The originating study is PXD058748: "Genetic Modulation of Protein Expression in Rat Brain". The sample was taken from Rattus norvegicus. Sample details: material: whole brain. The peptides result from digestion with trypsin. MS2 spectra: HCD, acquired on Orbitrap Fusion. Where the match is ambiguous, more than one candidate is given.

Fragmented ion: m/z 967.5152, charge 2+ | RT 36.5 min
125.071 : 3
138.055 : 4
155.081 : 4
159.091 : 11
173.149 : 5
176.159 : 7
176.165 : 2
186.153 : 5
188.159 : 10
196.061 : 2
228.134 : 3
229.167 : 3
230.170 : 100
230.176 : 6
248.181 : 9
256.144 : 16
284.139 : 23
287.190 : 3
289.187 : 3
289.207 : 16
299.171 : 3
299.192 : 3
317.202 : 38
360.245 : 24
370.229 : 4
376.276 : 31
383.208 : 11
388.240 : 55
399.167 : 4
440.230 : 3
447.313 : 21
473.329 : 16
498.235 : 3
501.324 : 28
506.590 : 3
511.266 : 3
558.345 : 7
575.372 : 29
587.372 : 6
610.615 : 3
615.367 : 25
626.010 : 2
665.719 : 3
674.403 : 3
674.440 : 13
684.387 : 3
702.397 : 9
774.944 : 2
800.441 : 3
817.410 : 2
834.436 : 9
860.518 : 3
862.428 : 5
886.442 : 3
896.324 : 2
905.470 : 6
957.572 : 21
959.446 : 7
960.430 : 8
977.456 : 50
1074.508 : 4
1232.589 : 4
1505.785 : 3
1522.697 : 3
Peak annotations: 159.091 is imm. W, 228.134 is int(LN), 230.170 is tag ion, 256.144 is int(PW-CO), 284.139 is int(PW), 289.207 is a1+, 299.171 is int(ALN), 317.202 is b1+, 360.245 is a2+, 370.229 is b2-H2O+, 376.276 is y1+, 383.208 is int(PWV), 388.240 is b2+, 399.167 is int(DPW), 447.313 is y2+, 473.329 is a3+, 498.235 is int(DPWV), 501.324 is b3+, 511.266 is int(PWVQ), 558.345 is y3-NH3+, 575.372 is y3+, 587.372 is a4+, 615.367 is b4+, 674.403 is a5+, 674.440 is y4+, 684.387 is b5-H2O+, 702.397 is b5+, 834.436 is a6+, 860.518 is y5+, 862.428 is b6+, 957.572 is y6+, 959.446 is b7-H2O+, 960.430 is b7-NH3+, 977.456 is b7+, 1074.508 is b8+
Ranking:
1. (+229.16)-SALNSC(+57.02)DPWVQAK(+229.16) (99%)
Modifications: a TMT 6/10/11-plex tag on the N-terminus, carbamidomethylation on C6 and a TMT 6/10/11-plex tag on K13
Molecular formula: C79[13C]8H138N20[15N]2O25S
Theoretical neutral mass: 1933.0133 Da
Precursor error: +1.3 ppm
Explained intensity: 85%
Cleavages seen: 12 of 12
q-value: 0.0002
Taxon: Rattus norvegicus
Observed mass: 1933.016 Da